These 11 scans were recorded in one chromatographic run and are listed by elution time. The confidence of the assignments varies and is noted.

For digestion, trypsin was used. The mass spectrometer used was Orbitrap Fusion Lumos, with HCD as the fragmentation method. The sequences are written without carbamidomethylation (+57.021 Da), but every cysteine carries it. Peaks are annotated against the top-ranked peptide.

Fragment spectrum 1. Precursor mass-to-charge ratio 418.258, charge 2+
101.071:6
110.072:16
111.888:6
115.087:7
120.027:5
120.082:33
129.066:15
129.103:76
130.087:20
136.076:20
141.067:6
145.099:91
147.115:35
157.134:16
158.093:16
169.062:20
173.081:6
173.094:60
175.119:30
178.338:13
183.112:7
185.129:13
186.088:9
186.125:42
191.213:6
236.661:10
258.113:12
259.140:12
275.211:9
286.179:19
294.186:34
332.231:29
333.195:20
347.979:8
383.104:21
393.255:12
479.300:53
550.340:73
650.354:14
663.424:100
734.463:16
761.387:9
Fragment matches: 120.082 immonium F, 129.103 y1-H2O+, 130.087 y1-NH3+, 145.099 a2+, 147.115 y1+, 157.134 internal-AL-CO, 173.094 b2+, 185.129 internal-AL, 186.125 internal-GK, 275.211 y2+, 286.179 b3+, 332.231 y3+, 333.195 internal-FGK, 479.300 y4+, 550.340 y5+, 663.424 y6+, 734.463 y7+
Hits:
1. TALAFGKK (confidence 0.99)
Chemical formula: C39H66N10O10 | Neutral mass: 834.501 Da

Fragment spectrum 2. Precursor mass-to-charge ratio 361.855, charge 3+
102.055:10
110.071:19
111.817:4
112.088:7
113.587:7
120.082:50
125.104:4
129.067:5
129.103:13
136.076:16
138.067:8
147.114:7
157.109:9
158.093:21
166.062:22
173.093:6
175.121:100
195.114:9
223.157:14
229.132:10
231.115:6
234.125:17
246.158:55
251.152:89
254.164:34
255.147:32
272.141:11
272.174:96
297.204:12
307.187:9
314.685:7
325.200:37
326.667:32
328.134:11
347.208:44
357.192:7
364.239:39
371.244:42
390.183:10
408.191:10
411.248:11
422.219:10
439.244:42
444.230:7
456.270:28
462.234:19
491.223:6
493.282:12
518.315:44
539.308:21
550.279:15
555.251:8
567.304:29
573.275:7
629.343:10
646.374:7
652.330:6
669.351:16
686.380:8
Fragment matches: 102.055 immonium E, 110.071 immonium H, 112.088 immonium R-NH3, 157.109 y1-H2O+, 158.093 y1-NH3+, 175.121 y1+, 223.157 a2+, 229.132 y2-NH3+, 246.158 y2+, 251.152 b2+, 347.208 y3+, 364.239 b3+, 462.234 y4+, 493.282 b4+
Hits:
1. IHLEEDTAR (confidence 0.99)
Chemical formula: C45H74N14O17 | Neutral mass: 1082.543 Da

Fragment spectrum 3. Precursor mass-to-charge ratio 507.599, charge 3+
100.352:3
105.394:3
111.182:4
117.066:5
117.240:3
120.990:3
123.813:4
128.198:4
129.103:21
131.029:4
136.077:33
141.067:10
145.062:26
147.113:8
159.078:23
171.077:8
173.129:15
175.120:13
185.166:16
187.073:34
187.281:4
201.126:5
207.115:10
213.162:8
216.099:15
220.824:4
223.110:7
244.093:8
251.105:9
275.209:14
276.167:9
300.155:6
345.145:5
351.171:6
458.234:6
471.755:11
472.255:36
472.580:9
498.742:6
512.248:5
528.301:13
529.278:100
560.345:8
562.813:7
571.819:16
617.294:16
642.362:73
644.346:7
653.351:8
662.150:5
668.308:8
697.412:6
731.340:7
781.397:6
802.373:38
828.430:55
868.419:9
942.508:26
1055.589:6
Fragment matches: 117.066 a2+, 129.103 y1-H2O+, 136.077 immonium Y, 145.062 b2+, 147.113 y1+, 216.099 b3+, 275.209 y2+, 471.755 y9++, 528.301 y10++, 560.345 y5+, 562.813 y11-H2O++, 571.819 y11++, 644.346 y12-H2O++, 653.351 y12++, 697.412 y6+, 942.508 y9+, 1055.589 y10+
Hits:
1. SGAYSIGSTHGIDKK (confidence 0.99)
Chemical formula: C65H105N19O23 | Neutral mass: 1519.775 Da

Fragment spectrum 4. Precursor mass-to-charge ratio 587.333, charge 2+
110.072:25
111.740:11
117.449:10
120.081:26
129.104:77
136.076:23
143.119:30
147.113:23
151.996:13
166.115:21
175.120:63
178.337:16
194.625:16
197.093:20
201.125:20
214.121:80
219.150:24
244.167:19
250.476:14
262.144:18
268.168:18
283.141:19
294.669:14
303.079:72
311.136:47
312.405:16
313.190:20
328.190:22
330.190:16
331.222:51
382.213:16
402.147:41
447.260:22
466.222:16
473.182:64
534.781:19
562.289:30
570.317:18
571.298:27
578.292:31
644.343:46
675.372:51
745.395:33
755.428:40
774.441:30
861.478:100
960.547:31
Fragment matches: 129.104 y1-H2O+, 147.113 y1+, 197.093 b2-NH3+, 214.121 b2+, 262.144 y2+, 313.190 b3+, 328.190 internal-VLD, 382.213 b4-H2O+, 447.260 y4+, 562.289 y5+, 675.372 y6+, 774.441 y7+, 861.478 y8+, 960.547 y9+
Hits:
1. VNVSVLDGKDK (confidence 0.99)
Chemical formula: C50H88N14O18 | Neutral mass: 1172.651 Da

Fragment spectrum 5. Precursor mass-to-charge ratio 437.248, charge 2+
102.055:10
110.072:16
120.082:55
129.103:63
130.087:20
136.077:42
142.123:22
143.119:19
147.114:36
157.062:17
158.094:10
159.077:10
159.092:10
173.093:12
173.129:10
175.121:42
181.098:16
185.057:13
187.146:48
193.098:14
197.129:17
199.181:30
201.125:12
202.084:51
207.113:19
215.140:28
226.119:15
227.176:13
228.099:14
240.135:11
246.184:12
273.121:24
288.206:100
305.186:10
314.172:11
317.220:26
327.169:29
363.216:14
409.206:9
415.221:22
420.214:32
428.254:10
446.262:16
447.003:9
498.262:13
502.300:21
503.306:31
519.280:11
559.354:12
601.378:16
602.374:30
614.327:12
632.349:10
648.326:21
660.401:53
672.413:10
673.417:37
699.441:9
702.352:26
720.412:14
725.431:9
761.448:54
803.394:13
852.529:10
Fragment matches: 158.094 y1-NH3+, 175.121 y1+, 185.057 b2-NH3+, 202.084 b2+, 273.121 b3+, 288.206 y2+, 314.172 internal-VVD, 502.300 y4+, 601.378 y5+, 672.413 y6+
Hits:
1. SNAVVDLR (confidence 0.95)
Chemical formula: C36H64N12O13 | Neutral mass: 872.481 Da

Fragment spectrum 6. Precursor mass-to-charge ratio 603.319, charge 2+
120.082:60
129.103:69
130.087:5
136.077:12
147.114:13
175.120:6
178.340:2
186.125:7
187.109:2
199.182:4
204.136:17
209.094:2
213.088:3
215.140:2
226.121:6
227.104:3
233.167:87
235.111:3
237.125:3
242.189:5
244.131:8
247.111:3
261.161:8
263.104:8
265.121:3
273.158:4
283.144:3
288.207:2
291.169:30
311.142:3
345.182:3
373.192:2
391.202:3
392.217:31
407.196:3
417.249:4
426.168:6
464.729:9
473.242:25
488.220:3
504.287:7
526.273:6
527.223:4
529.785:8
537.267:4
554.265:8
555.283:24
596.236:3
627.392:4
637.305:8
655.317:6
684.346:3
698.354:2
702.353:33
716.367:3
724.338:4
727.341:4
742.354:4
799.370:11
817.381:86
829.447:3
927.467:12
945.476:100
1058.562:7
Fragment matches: 120.082 immonium F, 129.103 y1-H2O+, 130.087 y1-NH3+, 136.077 immonium Y, 147.114 y1+, 186.125 y2-H2O+, 187.109 y2-NH3+, 204.136 y2+, 233.167 a2+, 235.111 internal-DF-CO, 237.125 internal-YT-CO, 242.189 internal-IK, 244.131 internal-KD, 247.111 internal-YT-H2O, 261.161 b2+, 263.104 internal-DF, 265.121 internal-YT, 273.158 y3-H2O+, 291.169 y3+, 311.142 internal-FY, 391.202 internal-KDF, 392.217 y4+, 426.168 internal-DFY, 464.729 y8-NH3++, 473.242 y8++, 504.287 b4+, 529.785 y9++, 537.267 y5-H2O+, 554.265 internal-KDFY, 555.283 y5+, 684.346 y6-H2O+, 702.353 y6+, 799.370 y7-H2O+, 817.381 y7+, 927.467 y8-H2O+, 945.476 y8+, 1058.562 y9+
Hits:
1. FIKDFYTSGK (confidence 0.99)
Chemical formula: C58H84N12O16 | Neutral mass: 1204.623 Da

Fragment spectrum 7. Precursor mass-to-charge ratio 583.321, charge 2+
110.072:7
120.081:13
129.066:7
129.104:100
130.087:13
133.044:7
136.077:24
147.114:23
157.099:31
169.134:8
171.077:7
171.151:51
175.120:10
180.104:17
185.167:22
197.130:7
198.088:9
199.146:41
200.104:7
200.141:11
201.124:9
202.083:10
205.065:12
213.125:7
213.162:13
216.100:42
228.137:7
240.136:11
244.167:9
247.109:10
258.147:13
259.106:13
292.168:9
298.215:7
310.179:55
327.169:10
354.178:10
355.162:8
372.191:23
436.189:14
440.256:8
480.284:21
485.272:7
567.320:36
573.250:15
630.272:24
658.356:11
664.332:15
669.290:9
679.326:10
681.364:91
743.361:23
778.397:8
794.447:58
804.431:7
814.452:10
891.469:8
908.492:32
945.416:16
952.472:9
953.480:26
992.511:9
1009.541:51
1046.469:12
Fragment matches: 129.104 a2+, 130.087 y1-NH3+, 136.077 immonium Y, 147.114 y1+, 157.099 b2+, 198.088 internal-TN-H2O, 200.141 internal-NI-CO, 201.124 internal-VT, 202.083 internal-NS, 216.100 internal-TN, 228.137 internal-NI, 240.136 b3-H2O+, 258.147 b3+, 259.106 internal-NSG, 292.168 y2-H2O+, 310.179 y2+, 354.178 b4-H2O+, 355.162 b4-NH3+, 372.191 b4+, 480.284 y4+, 485.272 b5+, 567.320 y5+, 664.332 y6-NH3+, 681.364 y6+, 794.447 y7+, 891.469 y8-NH3+, 908.492 y8+, 992.511 y9-NH3+, 1009.541 y9+
Hits:
1. GVTNINSGIYK (confidence 0.99)
Chemical formula: C51H84N14O17 | Neutral mass: 1164.627 Da

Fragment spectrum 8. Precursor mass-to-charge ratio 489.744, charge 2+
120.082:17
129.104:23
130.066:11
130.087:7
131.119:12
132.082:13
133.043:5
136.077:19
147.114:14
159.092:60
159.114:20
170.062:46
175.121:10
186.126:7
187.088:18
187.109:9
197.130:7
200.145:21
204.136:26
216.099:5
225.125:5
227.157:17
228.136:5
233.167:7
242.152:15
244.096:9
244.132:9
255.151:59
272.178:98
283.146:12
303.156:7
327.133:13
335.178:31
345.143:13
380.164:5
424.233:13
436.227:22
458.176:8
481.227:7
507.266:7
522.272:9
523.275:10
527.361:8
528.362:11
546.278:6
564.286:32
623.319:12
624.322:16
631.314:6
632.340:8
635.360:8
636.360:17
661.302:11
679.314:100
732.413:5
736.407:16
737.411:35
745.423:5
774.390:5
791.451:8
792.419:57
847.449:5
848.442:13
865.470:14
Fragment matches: 129.104 y1-H2O+, 130.087 y1-NH3+, 147.114 y1+, 159.092 immonium W, 186.126 y2-H2O+, 187.109 y2-NH3+, 204.136 y2+, 244.096 internal-DGA, 272.178 a2+, 335.178 y3+, 345.143 internal-DGAT, 436.227 y4+, 481.227 precursor-NH3++, 507.266 y5+, 546.278 y6-H2O+, 564.286 y6+, 661.302 y7-H2O+, 679.314 y7+, 774.390 y8-H2O+
Hits:
1. WIDGATMGK (confidence 0.99)
Chemical formula: C43H67N11O13S | Neutral mass: 977.473 Da

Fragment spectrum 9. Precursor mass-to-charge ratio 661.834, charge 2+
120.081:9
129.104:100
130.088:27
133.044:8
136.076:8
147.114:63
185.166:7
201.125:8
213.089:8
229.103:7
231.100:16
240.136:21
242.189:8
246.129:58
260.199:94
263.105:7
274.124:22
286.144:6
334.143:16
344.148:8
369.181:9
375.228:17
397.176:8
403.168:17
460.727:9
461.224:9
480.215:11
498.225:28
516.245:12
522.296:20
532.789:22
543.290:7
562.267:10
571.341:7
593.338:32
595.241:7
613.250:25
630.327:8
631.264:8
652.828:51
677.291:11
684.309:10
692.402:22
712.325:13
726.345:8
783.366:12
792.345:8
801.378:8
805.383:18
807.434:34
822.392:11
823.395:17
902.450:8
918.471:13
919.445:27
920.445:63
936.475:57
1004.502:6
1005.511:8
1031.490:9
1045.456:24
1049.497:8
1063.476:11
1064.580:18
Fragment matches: 120.081 immonium F, 129.104 y1-H2O+, 130.088 y1-NH3+, 147.114 y1+, 231.100 a2+, 242.189 y2-H2O+, 260.199 y2+, 263.105 internal-FD, 286.144 internal-DVA, 334.143 internal-AFD, 344.148 internal-EDV, 369.181 b3-H2O+, 375.228 y3+, 498.225 b4-H2O+, 516.245 b4+, 522.296 y4+, 532.789 y9++, 593.338 y5+, 613.250 b5-H2O+, 631.264 b5+, 652.828 precursor-H2O++, 692.402 y6+, 712.325 b6-H2O+, 783.366 b7-H2O+, 801.378 b7+, 807.434 y7+, 918.471 y8-H2O+, 919.445 y8-NH3+, 936.475 y8+, 1045.456 b9-H2O+, 1063.476 b9+, 1064.580 y9+
Hits:
1. EEKEDVAFDIK (confidence 0.99)
Chemical formula: C58H91N13O22 | Neutral mass: 1321.653 Da

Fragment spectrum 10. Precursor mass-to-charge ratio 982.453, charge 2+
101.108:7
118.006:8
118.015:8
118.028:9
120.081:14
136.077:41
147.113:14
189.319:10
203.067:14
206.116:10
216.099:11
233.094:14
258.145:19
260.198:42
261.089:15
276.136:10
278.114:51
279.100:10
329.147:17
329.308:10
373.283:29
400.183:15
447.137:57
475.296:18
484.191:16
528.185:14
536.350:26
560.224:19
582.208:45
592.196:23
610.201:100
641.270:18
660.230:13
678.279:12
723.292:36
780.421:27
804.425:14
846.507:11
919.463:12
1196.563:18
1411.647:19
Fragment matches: 101.108 immonium K, 120.081 immonium F, 136.077 immonium Y, 147.113 y1+, 258.145 y2-NH3+, 261.089 b2-NH3+, 278.114 b2+, 475.296 y4+, 804.425 y7+, 919.463 y8+, 1196.563 y10+, 1411.647 y12+
Hits:
1. YNFQSQNYDNNTSIQK (confidence 0.90)
Chemical formula: C84H122N24O31 | Neutral mass: 1962.891 Da

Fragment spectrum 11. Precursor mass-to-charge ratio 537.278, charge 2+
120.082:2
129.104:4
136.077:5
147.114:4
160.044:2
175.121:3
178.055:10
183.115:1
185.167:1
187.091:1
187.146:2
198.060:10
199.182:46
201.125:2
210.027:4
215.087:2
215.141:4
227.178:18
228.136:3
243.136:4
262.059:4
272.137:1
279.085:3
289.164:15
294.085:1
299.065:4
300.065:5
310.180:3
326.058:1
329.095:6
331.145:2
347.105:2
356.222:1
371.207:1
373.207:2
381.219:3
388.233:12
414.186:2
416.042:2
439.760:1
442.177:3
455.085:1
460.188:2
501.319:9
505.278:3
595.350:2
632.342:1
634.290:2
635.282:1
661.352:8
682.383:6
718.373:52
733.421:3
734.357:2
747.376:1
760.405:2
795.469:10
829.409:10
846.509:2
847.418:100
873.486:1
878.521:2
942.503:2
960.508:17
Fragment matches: 129.104 y1-H2O+, 136.077 immonium Y, 147.114 y1+, 215.087 b2-CH4SO+, 279.085 b2+, 310.180 y2+, 381.219 y3+, 505.278 precursor-CH4SO++, 595.350 y5+, 682.383 y6+, 795.469 y7+, 942.503 y8+
Hits:
1. MM[Oxidation]LSTIAYK (confidence 0.70)
2. M[Oxidation]MLSTIAYK (confidence 0.20)
Same sequence; the site is what is uncertain.
Neutral mass: 1072.541 Da